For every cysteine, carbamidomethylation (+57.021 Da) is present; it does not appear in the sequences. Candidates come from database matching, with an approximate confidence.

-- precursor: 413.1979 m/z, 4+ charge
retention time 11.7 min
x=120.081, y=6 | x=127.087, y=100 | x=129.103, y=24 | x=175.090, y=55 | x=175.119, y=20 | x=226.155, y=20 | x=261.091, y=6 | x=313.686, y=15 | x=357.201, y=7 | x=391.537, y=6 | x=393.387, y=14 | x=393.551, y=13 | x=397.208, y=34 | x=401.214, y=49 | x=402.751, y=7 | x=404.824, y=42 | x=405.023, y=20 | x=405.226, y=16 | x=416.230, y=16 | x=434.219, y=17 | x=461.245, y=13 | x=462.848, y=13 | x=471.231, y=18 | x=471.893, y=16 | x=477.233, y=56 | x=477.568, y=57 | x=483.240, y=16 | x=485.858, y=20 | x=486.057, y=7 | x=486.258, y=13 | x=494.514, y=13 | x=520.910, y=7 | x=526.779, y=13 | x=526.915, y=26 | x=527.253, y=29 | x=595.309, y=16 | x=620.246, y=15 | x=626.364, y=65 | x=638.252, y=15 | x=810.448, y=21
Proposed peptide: AMEEHNQPSPKPER, 99%
PTMs: none
Monoisotopic mass: 1648.7628 Da
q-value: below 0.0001
From protein: PDZ domain-containing protein (NEZAVI_LOCUS9625, A0A9P0HDI2)
Species: Nezara viridula
Stretches of unproven order: N6-Q7, P10-K11, P12-E13
Identified fragments:
- y5, 626.364
- a2, 175.090
- y3, 401.214
- y10+++, 397.208
- y13+++ 13C, 527.253
- y13+++, 526.915
- y7, 810.448
- y1, 175.119
- y10++, 595.309
- y12+++, 483.240
- y5++, 313.686
- y9++, 526.779
- y8-NH3++, 461.245
- y6++, 357.201

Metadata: The sample derives from Nezara viridula. The sample: material: salivary glands; sex and stage: mature female; extract: soluble protein extract, trypsin digest. Digestion protease: trypsin. The measurements were made on Q Exactive Plus.